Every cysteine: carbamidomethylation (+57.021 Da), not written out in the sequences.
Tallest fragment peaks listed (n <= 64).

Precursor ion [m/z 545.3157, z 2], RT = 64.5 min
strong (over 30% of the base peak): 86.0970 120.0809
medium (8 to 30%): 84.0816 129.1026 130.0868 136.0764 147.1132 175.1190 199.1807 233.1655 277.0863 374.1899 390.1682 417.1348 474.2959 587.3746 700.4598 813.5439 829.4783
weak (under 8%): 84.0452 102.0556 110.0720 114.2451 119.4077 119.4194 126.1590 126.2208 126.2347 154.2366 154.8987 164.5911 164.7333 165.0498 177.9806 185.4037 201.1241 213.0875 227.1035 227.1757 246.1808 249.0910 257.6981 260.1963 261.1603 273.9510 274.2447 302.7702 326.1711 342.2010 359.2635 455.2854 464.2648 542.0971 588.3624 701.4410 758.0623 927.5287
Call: M(+15.99)ELLIDLVK
P(correct): 0.99
Elemental formula: C49H88N10O15S
Monoisotopic mass: 1088.6151 Da
Backbone bonds with an ion: 7 of 8
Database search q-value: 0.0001
Protein's organism: Drosophila melanogaster
Residues whose order the peaks leave open: M1-E2
Explained peaks:
mz,ion
84.0452,imm E-18
84.0816,imm K-17
86.0970,imm L/I
102.0556,imm E
129.1026,y(1)-18
130.0868,y(1)-17
147.1132,y(1)
213.0875,b(2)-64
246.1808,y(2)
249.0910,a(2)
277.0863,b(2)
326.1711,b(3)-64
342.2010,int(LID)
359.2635,y(3)
390.1682,b(3)
455.2854,int(LLID)
474.2959,y(4)
587.3746,y(5)
700.4598,y(6)
813.5439,y(7)

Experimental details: Material from Drosophila melanogaster was analysed. Proteins were cut into peptides with trypsin. Acquired on Q Exactive HF with HCD.